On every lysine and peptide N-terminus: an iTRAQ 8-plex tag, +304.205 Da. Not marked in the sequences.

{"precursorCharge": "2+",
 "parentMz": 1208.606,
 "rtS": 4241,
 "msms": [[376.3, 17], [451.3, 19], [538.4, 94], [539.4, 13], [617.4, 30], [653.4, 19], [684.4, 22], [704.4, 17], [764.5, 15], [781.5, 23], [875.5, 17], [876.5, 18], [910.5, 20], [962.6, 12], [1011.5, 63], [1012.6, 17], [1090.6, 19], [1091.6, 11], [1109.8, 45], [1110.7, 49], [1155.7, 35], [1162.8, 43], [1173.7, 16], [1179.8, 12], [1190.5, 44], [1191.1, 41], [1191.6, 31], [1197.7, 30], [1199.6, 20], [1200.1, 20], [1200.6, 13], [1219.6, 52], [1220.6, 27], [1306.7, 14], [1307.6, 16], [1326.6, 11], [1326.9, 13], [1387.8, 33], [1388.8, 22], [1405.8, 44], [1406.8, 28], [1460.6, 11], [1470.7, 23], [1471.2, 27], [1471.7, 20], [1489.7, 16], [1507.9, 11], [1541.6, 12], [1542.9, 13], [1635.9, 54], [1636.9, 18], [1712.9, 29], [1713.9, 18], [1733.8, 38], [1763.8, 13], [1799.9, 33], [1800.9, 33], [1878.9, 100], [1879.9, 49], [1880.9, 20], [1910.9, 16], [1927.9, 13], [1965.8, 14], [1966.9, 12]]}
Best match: ALQSGNSQESVTEQDSK [0.90]
Mods: only the fixed ones | Monoisotopic mass: 2415.2339 Da | Share of listed intensity explained: 67% | Bonds covered: 15 of 16 | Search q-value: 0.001 | Neutral mass: 2415.197 Da | Residues whose order the peaks leave open: G5-N6
Interpreted peaks:
451.3,y(1)+
538.4,y(2)+
653.4,y(3)+
781.5,y(4)+
910.5,y(5)+
1011.5,y(6)+
1110.7,y(7)+
1197.7,y(8)+
1326.6,y(9)+
1541.6,y(11)+
1712.9,y(13)+
1799.9,y(14)+
1927.9,y(15)+
376.3,b(1)+
617.4,b(3)+
704.4,b(4)+
875.5,b(6)+
962.6,b(7)+
1090.6,b(8)+
1219.6,b(9)+
1306.7,b(10)+
1405.8,b(11)+
1635.9,b(13)+
1763.8,b(14)+
1878.9,b(15)+
1965.8,b(16)+
764.5,y(4)-NH3+
1910.9,y(15)-NH3+
1387.8,b(11)-H2O+
1489.7,b(12)-NH3+
1199.6,prec-H2O++
539.4,y(2)+ isotope
1012.6,y(6)+ isotope
1091.6,b(8)+ isotope
1220.6,b(9)+ isotope
1406.8,b(11)+ isotope
1636.9,b(13)+ isotope
1713.9,y(13)+ isotope
1800.9,y(14)+ isotope
1879.9,b(15)+ isotope
1966.9,b(16)+ isotope

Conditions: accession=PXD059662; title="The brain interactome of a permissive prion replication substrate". Species sampled: Mus musculus. Sample conditions: material: brain; treatment: in vivo formaldehyde crosslinking (transcardiac perfusion); extract: anti-PrP immunoprecipitation eluate (HuM-D18 Fab), tryptic peptides. Cleaved with trypsin. Precursors were fragmented using CID; instrument: Orbitrap Fusion. Fragments were measured at unit resolution, so match them within 0.5 m/z.